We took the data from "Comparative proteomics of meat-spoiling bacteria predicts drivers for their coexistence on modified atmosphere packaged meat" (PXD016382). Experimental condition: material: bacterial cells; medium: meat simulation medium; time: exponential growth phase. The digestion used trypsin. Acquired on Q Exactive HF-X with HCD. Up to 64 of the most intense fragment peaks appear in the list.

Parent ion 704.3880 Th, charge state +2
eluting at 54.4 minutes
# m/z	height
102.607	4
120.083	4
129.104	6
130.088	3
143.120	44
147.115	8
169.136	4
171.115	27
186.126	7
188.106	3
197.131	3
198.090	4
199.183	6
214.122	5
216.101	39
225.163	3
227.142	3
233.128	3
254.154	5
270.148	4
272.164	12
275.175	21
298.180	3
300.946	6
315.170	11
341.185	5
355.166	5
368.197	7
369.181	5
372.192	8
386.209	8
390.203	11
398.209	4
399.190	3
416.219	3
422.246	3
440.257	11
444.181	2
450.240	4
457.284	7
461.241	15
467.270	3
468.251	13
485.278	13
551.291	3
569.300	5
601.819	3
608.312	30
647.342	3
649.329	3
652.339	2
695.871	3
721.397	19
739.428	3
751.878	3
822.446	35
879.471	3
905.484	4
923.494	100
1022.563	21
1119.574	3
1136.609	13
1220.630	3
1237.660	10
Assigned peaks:
* 147.115 = y(1)
* 275.175 = y(3)
* 390.203 = y(4)
* 461.241 = y(5)
* 608.312 = y(6)
* 721.397 = y(7)
* 822.446 = y(8)
* 923.494 = y(9)
* 1022.563 = y(10)
* 1136.609 = y(11)
* 1237.660 = y(12)
* 171.115 = b(2)
* 272.164 = b(3)
* 386.209 = b(4)
* 485.278 = b(5)
* 129.104 = y(1)-H2O
* 130.088 = y(1)-NH3
* 372.192 = y(4)-H2O
* 905.484 = y(9)-H2O
* 1119.574 = y(11)-NH3
* 1220.630 = y(12)-NH3
* 254.154 = b(3)-H2O
* 368.197 = b(4)-H2O
* 369.181 = b(4)-NH3
* 467.270 = b(5)-H2O
* 468.251 = b(5)-NH3
* 569.300 = b(6)-NH3
* 143.120 = a(2)
* 457.284 = a(5)
* 695.871 = precursor-NH3(2+)
* 186.126 = int. NV-CO
* 188.106 = int. TN-CO
* 198.090 = int. TN-H2O
* 214.122 = int. NV
* 216.101 = int. TN
* 315.170 = int. TNV
* 416.219 = int. TNVT
* 120.083 = imm F
Sequences that fit:
1. GITNVTTIFADGAK [very strong, 99%]
PTMs: none; Theoretical neutral mass: 1406.7405 Da; Precursor error: +14.8 ppm; Backbone bonds with an ion: 11 of 13; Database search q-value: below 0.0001; Measured neutral mass: 1406.761 Da; Residues the ladder does not order: G1-I2, G12-A13